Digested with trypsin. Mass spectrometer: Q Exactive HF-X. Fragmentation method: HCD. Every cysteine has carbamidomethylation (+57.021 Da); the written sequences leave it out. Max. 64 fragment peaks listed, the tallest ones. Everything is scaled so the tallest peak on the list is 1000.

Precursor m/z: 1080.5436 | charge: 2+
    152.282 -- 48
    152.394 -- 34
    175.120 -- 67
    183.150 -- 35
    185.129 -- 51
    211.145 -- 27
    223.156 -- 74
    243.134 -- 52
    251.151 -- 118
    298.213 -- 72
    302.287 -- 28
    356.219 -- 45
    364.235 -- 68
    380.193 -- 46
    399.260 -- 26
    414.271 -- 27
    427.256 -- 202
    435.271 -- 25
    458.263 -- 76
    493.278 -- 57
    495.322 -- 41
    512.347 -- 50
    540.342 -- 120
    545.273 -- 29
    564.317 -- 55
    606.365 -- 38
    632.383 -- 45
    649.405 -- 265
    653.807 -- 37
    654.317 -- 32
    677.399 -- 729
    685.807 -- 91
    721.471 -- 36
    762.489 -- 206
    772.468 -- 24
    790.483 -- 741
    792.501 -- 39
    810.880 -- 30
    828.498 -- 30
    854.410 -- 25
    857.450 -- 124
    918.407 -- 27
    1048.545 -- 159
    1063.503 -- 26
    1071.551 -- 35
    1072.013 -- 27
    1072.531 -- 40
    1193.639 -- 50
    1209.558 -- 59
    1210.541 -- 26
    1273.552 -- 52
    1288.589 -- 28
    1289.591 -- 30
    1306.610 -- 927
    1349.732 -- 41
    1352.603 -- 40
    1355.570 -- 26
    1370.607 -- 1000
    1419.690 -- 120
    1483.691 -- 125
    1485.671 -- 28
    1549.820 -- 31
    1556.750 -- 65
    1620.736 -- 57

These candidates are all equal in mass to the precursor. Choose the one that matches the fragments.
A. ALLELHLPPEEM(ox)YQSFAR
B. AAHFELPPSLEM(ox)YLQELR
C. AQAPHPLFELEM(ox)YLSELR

A fits best.

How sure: 0.99
Fragment matches: y_11+ = 1370.607; y_11-CH4SO+ = 1306.610; b_7+ = 790.483; b_6+ = 677.399; a_6+ = 649.405; a_7+ = 762.489; b_4+ = 427.256; prec-CH4SO++ = 1048.545; y_12+ = 1483.691; y_12-CH4SO+ = 1419.690; b_5+ = 540.342; internal-LH = 251.151; y_11++ = 685.807; internal-LH-CO = 223.156; b_3+ = 298.213; internal-LHL = 364.235; y_1+ = 175.120; y_13-CH4SO+ = 1556.750; y_10-CH4SO+ = 1209.558; y_13+ = 1620.736; internal-LELH = 493.278; y_10+ = 1273.552; internal-LE = 243.134; b_2+ = 185.129; a_5+ = 512.347; internal-ELH = 380.193; internal-LLE = 356.219; y_11-H2O+ = 1352.603; y_11-CH4SO++ = 653.807; internal-LP-CO = 183.150; y_13++ = 810.880; y_7+ = 918.407; internal-LP = 211.145; a_4+ = 399.260; b_7-H2O+ = 772.468